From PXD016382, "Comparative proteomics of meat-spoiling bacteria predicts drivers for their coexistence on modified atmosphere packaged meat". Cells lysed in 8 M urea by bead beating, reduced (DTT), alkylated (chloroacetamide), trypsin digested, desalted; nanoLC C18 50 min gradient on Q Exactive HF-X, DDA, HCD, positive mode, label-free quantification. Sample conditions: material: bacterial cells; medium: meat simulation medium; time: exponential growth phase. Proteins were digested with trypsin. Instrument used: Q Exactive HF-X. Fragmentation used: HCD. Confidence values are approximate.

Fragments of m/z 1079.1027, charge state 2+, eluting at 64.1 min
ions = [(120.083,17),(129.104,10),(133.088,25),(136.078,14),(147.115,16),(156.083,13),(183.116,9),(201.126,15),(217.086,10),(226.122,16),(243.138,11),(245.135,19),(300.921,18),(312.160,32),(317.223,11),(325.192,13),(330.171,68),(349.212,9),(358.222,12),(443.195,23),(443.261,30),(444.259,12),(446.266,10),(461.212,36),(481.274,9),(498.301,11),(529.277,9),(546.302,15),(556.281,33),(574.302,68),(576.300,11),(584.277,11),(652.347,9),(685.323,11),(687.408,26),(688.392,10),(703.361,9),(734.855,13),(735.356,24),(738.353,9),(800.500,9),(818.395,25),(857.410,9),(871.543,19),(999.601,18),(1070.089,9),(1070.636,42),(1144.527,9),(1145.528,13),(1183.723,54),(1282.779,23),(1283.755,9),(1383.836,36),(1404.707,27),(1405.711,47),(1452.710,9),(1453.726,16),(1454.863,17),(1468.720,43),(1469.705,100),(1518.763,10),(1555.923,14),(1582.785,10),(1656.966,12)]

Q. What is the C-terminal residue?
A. That is lysine (K).

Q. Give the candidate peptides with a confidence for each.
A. VAGDGTTTATVLAQALIQEGLK
ID confidence: confident, 99%
Lower-ranked matches: n/a

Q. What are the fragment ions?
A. y1-H2O = 129.104, y1 = 147.115, y3 = 317.223, y4 = 446.266, b7-H2O = 584.277, b8-H2O = 685.323, y6 = 687.408, y7 = 800.500, b10-H2O = 857.410, y8 = 871.543, y9 = 999.601, precursor-H2O++ = 1070.089, y10 = 1070.636, y11 = 1183.723, y12 = 1282.779, y13 = 1383.836, y14 = 1454.863, y15 = 1555.923, y16 = 1656.966

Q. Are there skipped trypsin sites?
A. No, none.

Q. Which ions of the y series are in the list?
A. y1, y3, y4, y6, y7, y8, y9, y10, y11, y12, y13, y14, y15 and y16.

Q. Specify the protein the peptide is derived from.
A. Chaperonin GroEL (groL, A0A1D2LTB7, Brochothrix thermosphacta), residues 83 to 104.